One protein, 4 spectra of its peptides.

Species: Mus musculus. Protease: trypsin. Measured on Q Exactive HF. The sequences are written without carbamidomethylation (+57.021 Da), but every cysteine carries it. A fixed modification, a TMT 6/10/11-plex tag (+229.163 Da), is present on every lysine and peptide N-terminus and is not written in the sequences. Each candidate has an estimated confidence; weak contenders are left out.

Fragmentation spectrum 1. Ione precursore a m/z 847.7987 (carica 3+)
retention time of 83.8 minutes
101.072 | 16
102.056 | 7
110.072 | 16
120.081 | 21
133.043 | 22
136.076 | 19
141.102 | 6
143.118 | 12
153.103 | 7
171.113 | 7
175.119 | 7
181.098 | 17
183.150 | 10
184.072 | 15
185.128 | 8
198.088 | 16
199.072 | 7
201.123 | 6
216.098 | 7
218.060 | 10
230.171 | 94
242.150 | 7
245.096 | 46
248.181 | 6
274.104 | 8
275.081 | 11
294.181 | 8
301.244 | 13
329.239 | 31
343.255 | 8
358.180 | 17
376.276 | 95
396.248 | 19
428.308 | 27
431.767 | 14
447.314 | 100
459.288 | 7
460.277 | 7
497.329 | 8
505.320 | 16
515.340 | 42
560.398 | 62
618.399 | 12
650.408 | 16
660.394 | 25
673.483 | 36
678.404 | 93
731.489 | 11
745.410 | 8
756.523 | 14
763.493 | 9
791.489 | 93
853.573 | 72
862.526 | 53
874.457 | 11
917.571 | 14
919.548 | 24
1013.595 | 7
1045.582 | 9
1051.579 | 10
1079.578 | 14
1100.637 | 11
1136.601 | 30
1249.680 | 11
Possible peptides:
1. VVSYLAGCGLQSCPM[+15.9949]LLAK [99%]
Fragment matches: y2 = 447.314 | y1 = 376.276 | cleaved tag = 230.171 | b4 = 678.404 | b5 = 791.489 | y6-CH4SO = 853.573 | y3 = 560.398 | b6 = 862.526 | int(PM[+15.9949]) = 245.096 | b3 = 515.340 | y4 = 673.483 | b1 = 329.239 | b9 = 1136.601 | b2 = 428.308 | b4-H2O = 660.394 | b7 = 919.548 | Imm-C(cam) = 133.043 | Imm-Y = 136.076 | int(PM[+15.9949]L) = 358.180 | a4 = 650.408 | int(QS-H2O) = 198.088 | Imm-Q = 101.072 | b8 = 1079.578 | y6 = 917.571 | y5-CH4SO = 756.523 | a1 = 301.244 | int(GL-CO) = 143.118 | int(GCG) = 275.081 | y8-CH4SO = 1100.637 | b10 = 1249.680 | int(GC) = 218.060 | a8 = 1051.579 | a5 = 763.493 | int(LA) = 185.128 | b3-H2O = 497.329 | int(GL) = 171.113 | y6++ = 459.288 | int(LQ) = 242.150 | int(QS) = 216.098

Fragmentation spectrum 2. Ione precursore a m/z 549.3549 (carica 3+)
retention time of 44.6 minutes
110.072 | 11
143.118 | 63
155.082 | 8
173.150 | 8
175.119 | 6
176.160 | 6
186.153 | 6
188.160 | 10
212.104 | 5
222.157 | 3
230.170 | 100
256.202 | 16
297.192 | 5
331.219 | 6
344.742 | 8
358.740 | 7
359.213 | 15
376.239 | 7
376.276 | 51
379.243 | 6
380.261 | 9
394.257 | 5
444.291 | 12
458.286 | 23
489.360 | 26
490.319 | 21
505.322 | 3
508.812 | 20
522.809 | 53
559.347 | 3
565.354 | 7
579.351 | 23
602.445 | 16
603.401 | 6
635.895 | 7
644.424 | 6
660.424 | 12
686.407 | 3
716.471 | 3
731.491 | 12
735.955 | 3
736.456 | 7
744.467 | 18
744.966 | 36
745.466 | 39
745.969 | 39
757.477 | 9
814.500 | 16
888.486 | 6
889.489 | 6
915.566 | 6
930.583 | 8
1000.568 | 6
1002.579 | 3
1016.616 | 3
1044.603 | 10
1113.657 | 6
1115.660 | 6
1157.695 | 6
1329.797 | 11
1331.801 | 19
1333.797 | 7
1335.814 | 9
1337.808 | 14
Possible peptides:
1. EKAQELLK [99%]
Fragment matches: cleaved tag = 230.170 | b5++ = 522.809 | y1 = 376.276 | y2 = 489.360 | b6++ = 579.351 | b4++ = 458.286 | y3 = 602.445 | b1 = 359.213 | y4 = 731.491 | b5 = 1044.603 | y6 = 930.583 | b7++ = 635.895 | b2++ = 358.740 | a1 = 331.219 | y7++ = 644.424 | b6 = 1157.695 | b4 = 915.566 | b3++ = 394.257 | int(KAQE) = 686.407 | a5 = 1016.616 | b2 = 716.471

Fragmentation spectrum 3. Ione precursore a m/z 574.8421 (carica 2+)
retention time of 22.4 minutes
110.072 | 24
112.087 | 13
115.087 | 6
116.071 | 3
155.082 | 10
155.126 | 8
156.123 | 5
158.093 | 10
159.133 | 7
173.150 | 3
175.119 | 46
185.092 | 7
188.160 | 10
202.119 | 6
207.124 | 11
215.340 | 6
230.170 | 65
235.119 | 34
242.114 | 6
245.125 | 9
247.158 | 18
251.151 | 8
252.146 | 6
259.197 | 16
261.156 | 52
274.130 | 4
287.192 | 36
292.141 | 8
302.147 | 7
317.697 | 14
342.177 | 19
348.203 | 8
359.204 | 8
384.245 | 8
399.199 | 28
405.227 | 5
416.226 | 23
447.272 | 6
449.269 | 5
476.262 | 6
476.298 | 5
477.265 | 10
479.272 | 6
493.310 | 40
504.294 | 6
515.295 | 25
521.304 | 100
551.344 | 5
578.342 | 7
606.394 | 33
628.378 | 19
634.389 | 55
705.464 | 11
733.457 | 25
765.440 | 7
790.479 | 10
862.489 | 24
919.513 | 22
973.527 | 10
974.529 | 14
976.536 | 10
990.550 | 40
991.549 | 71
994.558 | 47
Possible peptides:
1. GPHLVGPSR [99%]
Fragment matches: b3 = 521.304 | cleaved tag = 230.170 | b4 = 634.389 | y1 = 175.119 | a3 = 493.310 | b1 = 287.192 | int(PH) = 235.119 | a4 = 606.394 | y4-NH3 = 399.199 | y5 = 515.295 | b5 = 733.457 | Imm-H = 110.072 | y8 = 862.489 | y4 = 416.226 | y6 = 628.378 | y3-NH3 = 342.177 | a1 = 259.197 | b4++ = 317.697 | Imm-R-NH3 = 112.087 | int(PH-CO) = 207.124 | a5 = 705.464 | b6 = 790.479 | y1-NH3 = 158.093 | int(GP) = 155.082 | y2-NH3 = 245.125 | b2 = 384.245 | y3 = 359.204 | int(HL) = 251.151 | int(PHL) = 348.203 | int(PS) = 185.092 | y7 = 765.440 | int(PHLVG) = 504.294 | int(GPS) = 242.114 | int(PHLV) = 447.272

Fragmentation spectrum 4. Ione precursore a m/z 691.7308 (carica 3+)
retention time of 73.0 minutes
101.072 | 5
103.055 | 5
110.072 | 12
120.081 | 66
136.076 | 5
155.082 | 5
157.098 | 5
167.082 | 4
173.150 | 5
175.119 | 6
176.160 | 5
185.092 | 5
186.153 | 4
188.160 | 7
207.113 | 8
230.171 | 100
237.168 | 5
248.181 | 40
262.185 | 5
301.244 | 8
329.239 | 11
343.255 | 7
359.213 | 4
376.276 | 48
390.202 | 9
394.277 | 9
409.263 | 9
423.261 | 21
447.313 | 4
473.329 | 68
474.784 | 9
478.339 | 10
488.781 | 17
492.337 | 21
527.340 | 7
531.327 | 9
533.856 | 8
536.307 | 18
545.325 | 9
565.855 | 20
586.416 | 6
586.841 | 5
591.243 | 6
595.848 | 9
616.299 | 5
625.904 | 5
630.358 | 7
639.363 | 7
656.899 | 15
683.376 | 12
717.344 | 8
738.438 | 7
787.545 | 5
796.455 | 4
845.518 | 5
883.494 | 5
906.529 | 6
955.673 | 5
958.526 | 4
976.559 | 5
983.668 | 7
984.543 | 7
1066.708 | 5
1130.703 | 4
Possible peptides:
1. EKEMITSLFCK [99%]
Fragment matches: cleaved tag = 230.171 | Imm-F = 120.081 | y1 = 376.276 | b3++ = 423.261 | y2 = 536.307 | b4++ = 488.781 | y3 = 683.376 | b6++ = 595.848 | b5++ = 545.325 | b7++ = 639.363 | b7-H2O++ = 630.358 | y6 = 984.543 | b6-H2O++ = 586.841 | y5 = 883.494 | b4 = 976.559 | b3 = 845.518 | y4 = 796.455 | b1 = 359.213

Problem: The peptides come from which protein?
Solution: Ryanodine receptor 1 (Ryr1, E9PZQ0).